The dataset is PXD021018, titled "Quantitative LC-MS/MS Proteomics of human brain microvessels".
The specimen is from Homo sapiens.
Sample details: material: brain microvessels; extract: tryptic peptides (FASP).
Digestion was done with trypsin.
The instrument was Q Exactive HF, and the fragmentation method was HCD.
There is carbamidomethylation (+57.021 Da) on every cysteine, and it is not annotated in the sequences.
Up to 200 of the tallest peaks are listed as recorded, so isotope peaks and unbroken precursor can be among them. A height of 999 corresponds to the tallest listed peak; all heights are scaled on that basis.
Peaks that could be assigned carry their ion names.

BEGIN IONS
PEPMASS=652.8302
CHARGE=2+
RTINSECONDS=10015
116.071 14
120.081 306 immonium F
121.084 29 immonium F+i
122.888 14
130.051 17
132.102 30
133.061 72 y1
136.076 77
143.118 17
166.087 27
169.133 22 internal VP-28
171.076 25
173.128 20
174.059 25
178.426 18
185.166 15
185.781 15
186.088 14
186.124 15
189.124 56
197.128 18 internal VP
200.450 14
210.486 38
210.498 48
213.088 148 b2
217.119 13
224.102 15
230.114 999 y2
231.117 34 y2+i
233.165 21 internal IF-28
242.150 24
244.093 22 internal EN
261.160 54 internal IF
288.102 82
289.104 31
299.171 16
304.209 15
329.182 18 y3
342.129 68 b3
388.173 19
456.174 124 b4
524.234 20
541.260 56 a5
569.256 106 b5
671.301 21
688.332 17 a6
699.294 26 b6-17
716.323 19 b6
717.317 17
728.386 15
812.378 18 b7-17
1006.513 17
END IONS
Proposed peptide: PDENIFLFVPN
Match confidence: secure
PTMs: none; Formula: C62H89N13O18; Calculated monoisotopic mass: 1303.6449 Da; Intensity explained: 73%; Backbone bonds with an ion: 8 of 10; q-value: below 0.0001; From protein: CDP-diacylglycerol--inositol 3-phosphatidyltransferase (CDIPT, O14735); Residues: 2-12; Species: Homo sapiens; Peptide ends: one end was not made by the enzyme; Stretches of unproven order: P1-D2, L7-F8